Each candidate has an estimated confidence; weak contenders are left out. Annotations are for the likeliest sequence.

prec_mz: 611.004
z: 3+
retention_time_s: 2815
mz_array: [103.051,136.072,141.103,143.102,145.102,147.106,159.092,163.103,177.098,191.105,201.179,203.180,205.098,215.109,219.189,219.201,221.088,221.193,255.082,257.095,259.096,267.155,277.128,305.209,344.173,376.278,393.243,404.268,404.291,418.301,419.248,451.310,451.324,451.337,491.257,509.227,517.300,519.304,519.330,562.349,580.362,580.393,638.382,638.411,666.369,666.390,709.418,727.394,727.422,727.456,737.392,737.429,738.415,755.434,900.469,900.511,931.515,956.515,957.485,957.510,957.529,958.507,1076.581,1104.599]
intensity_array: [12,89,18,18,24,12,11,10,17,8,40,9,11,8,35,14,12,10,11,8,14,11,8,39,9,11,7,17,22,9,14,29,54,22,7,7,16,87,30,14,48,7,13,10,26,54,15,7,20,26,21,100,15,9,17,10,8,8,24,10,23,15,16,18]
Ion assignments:
- 451.324: y(1) +K[iTRAQ8plex]
- 580.362: y(2) +E
- 727.422: y(3) +F
- 931.515: y(5) +GF
- 519.304: b(2) +[iTRAQ8plex]-VD
- 666.369: b(3) +F
- 900.469: b(5) +AY
- 957.510: b(6) +G
- 562.349: y(2)-18
- 709.418: y(3)-18
- 1076.581: y(6)-18
- 376.278: a(1)
- 638.382: a(3)
- 136.072: imm. Y
- 305.209: tag ion
Proposed peptides:
1. [iTRAQ8plex]-VDFAYGFFEK[iTRAQ8plex] - 0.99
Molecular formula: C75[13C]14H127N17[15N]2O22 | Calculated mass: 1829.9813 Da | Share of listed intensity explained: 35% | From protein: 60S ribosomal protein (Ahy_B09g099332, A0A444XTM3) | Location: 195-204 | Neutral mass: 1829.990 Da

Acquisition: The sample material stems from Arachis hypogaea. Experimental condition: run type: fraction series; material: shell; extract: high-pH reversed-phase peptide fraction; itraq channels: mixed treatment conditions. The protein sample was treated with trypsin for digestion. MS instrument: TripleTOF 5600.